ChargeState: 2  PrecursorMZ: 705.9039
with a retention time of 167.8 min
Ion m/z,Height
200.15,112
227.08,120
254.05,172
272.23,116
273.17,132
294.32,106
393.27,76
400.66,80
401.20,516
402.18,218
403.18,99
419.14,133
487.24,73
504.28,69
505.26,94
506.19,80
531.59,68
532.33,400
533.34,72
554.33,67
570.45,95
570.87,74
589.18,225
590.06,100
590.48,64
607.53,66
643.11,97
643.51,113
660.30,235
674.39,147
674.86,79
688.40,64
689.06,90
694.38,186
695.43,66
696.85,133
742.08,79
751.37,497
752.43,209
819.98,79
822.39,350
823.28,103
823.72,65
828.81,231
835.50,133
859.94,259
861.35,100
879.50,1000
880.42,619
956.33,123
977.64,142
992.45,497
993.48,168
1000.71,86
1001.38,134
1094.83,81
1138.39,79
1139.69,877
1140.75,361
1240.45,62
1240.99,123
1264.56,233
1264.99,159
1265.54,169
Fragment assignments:
  393.27 y3+
  607.53 y5+
  694.38 y6+
  751.37 y7+
  822.39 y8+
  879.50 y9+
  992.45 y10+
  1139.69 y11+
  570.45 y11++
  1240.45 y12+
  272.23 b2+
  419.14 b3+
  532.33 b4+
  589.18 b5+
  660.30 b6+
  1264.56 b12+
  590.48 y5-NH3+
  861.35 y9-H2O+
  254.05 b2-H2O+
  401.20 b3-H2O+
  504.28 a4+
  696.85 p-H2O++
  533.34 b4+ iso1
  590.06 b5+ iso1
  695.43 y6+ iso1
  752.43 y7+ iso1
  823.28 y8+ iso1
  880.42 y9+ iso1
  993.48 y10+ iso1
  1140.75 y11+ iso1
What it could be:
- [Carbamidomethyl]-ITFIGAGSTIFVK, probability 0.75
Precursor neutral mass: 1409.793 Da

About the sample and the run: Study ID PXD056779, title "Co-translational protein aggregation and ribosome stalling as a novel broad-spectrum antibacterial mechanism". The sample is from Escherichia coli. Sample details: material: cells. Peptides were produced with trypsin as the protease. The spectra were recorded on LTQ Orbitrap Elite. Expect fragment mass errors of up to 0.5 m/z.